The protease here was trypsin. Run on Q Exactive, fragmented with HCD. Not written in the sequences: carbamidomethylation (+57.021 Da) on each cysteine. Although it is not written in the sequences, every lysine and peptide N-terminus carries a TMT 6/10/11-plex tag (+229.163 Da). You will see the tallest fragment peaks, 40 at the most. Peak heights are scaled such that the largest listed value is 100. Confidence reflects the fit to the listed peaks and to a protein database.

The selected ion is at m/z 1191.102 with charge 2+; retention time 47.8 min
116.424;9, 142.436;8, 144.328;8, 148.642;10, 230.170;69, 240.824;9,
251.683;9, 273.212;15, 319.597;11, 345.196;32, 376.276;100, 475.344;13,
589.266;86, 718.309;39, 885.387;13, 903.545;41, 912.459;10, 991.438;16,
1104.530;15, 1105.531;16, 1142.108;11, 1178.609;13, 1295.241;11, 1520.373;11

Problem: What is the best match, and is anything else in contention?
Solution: DEDETTALVCDNGSGLVK
Reliability: secure

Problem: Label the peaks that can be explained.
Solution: 376.28 is y1 | 589.27 is b3 | 230.17 is tag ion | 903.55 is y7 | 718.31 is b4 | 345.20 is b1 | 1105.53 is b8 isotope | 991.44 is b7 | 1104.53 is b8 | 1178.61 is y9 | 475.34 is y2

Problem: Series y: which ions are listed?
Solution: y1, y2, y7 and y9.

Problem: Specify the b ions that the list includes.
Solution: b1, b3, b4, b7 and b8.

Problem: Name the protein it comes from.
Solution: Actin, alpha skeletal muscle (Acta1, P68134), residues 3 to 20.